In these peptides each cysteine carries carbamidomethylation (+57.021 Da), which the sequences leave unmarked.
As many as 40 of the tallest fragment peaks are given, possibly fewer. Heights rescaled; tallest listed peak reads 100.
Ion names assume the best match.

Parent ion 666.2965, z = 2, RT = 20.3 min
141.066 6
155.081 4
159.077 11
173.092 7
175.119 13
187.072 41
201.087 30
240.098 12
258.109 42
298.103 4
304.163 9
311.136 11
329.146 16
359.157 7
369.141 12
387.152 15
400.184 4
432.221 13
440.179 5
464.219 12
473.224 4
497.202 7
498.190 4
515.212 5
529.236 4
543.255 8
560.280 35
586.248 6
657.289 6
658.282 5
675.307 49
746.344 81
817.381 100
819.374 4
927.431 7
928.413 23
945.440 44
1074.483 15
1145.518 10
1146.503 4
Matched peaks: {"y1 +R": 175.12, "y2 +E": 304.16, "y3 +Q": 432.22, "y4 +Q": 560.28, "y5 +D": 675.31, "y6 +A": 746.34, "y7 +A": 817.38, "y8 +Q": 945.44, "y8²⁺": 473.22, "y9 +E": 1074.48, "y10 +A": 1145.52, "b2 +GE": 187.07, "b3 +A": 258.11, "b4 +E": 387.15, "b5 +Q": 515.21, "b6 +A": 586.25, "b7 +A": 657.29, "y4-NH3": 543.26, "y5-NH3": 658.28, "y8-H2O": 927.43, "y8-NH3": 928.41, "y8-H2O²⁺": 464.22, "y9-NH3²⁺": 529.24, "b3-H2O": 240.10, "b4-H2O": 369.14, "b5-H2O": 497.20, "a2": 159.08, "a4": 359.16, "int EA-CO": 173.09, "int EA": 201.09, "int AEQ-H2O": 311.14, "int AEQ": 329.15, "int AEQA": 400.18}
Matches:
- GEAEQAADQQER, probability 99%
Calculated monoisotopic mass: 1330.5749 Da
Explained intensity: 96%
Taxon: Homo sapiens
Measured neutral mass: 1330.578 Da

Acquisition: The sample comes from Homo sapiens. Fragmented using HCD.